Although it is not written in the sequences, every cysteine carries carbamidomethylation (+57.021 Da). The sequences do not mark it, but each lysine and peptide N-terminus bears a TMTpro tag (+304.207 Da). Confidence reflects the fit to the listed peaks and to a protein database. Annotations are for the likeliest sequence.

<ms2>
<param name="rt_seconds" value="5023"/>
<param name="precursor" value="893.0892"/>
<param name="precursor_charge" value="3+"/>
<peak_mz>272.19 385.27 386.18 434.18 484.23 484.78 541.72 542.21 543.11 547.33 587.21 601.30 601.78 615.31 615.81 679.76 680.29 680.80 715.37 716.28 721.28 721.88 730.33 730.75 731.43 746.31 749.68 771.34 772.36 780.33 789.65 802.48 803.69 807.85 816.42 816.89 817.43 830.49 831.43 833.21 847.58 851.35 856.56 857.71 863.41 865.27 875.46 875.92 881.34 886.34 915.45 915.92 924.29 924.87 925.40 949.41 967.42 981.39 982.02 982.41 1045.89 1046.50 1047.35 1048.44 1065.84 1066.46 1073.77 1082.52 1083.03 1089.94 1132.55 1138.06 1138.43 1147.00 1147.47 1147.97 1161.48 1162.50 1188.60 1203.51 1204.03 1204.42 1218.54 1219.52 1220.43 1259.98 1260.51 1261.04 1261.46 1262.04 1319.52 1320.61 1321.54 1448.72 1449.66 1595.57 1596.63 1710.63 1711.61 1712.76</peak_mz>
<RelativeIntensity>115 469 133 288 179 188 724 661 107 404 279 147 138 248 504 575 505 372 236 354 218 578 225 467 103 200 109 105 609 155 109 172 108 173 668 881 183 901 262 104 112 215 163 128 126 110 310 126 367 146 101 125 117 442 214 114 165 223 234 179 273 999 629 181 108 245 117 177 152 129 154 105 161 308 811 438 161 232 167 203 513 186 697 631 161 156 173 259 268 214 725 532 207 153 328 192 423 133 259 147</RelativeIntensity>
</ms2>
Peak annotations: 272.19 y(2), 385.27 y(3), 587.21 y(5), 716.28 y(6), 886.34 y(8), 1046.50 y(9), 1161.48 y(10), 1218.54 y(11), 1319.52 y(12), 1448.72 y(13), 1595.57 y(14), 1710.63 y(15), 1066.46 y(18)^2+, 434.18 b(1), 547.33 b(2), 830.49 b(4), 967.42 b(5), 484.23 b(5)^2+, 1082.52 b(6), 541.72 b(6)^2+, 615.81 b(7)^2+, 679.76 b(8)^2+, 730.33 b(9)^2+, 816.89 b(11)^2+, 925.40 b(13)^2+, 981.39 b(14)^2+, 1045.89 b(15)^2+, 1147.47 b(17)^2+, 1204.03 b(18)^2+, 1138.06 b(17)-H2O^2+, 802.48 a(4), 386.18 y(3) M+1, 831.43 b(4) M+1, 1047.35 y(9) M+1, 1219.52 y(11) M+1, 1320.61 y(12) M+1
Peptide candidates: {"ELPWHDFETGDCGLESDLPR": "99%"}
Elemental formula: C111[13C]7H174N28[15N]2O39S; Precursor error: +0.3 ppm; Explained intensity: 49%; Backbone bonds with an ion: 16 of 19; Precursor neutral mass: 2676.246 Da

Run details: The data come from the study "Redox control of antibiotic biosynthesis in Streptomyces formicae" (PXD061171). Organism: Streptomyces formicae. The sample: material: whole-cell biomass; medium: SFM agar; time: 5 days growth. Protein cleavage by trypsin. Tandem mass spectra were obtained on Orbitrap Eclipse by means of CID fragmentation. MS2 resolution: low (0.5 m/z tolerance).